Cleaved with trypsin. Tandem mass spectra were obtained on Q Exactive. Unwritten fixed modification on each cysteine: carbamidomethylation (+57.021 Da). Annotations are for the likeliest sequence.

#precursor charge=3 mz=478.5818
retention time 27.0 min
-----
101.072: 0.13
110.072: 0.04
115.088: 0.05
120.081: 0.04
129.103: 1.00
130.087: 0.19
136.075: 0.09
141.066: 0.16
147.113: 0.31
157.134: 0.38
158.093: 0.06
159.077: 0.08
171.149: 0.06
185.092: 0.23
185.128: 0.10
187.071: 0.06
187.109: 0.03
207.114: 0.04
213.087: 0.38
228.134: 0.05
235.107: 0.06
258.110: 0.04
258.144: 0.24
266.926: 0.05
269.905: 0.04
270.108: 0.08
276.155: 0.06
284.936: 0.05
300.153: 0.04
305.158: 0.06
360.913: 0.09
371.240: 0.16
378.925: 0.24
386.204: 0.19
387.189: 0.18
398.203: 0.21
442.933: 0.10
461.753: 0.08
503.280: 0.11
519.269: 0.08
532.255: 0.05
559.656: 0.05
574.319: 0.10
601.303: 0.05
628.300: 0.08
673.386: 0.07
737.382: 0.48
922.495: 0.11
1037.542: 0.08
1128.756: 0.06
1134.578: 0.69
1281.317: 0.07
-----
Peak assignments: 147.113 [y1 +K], 276.155 [y2 +E], 503.280 [y4 +VQ], 574.319 [y5 +A], 737.382 [y6 +Y], 922.495 [y8 +GK], 461.753 [y8^2], 519.269 [y9^2 +D], 1134.578 [y10 +P], 185.128 [b2 +IA], 300.153 [b3 +D], 129.103 [y1-H2O], 130.087 [y1-NH3], 258.144 [y2-H2O], 386.204 [y3-H2O], 387.189 [y3-NH3], 157.134 [a2], 159.077 [internal AD-CO], 185.092 [internal DP-CO], 187.071 [internal AD], 207.114 [internal YA-CO], 213.087 [internal DP], 228.134 [internal VQ], 235.107 [internal YA], 258.110 [internal QE], 270.108 [internal PDG], 398.203 [internal PDGK], 101.072 [immonium Q], 136.075 [immonium Y]
Match: IADPDGKYAVQEK, almost certain
Modified residues: none; Monoisotopic mass: 1432.7198 Da; Precursor mass error: +2.6 ppm; Cleavages seen: 9 of 12; Observed mass: 1432.724 Da; Residues the ladder does not order: I1-A2, G6-K7, V10-Q11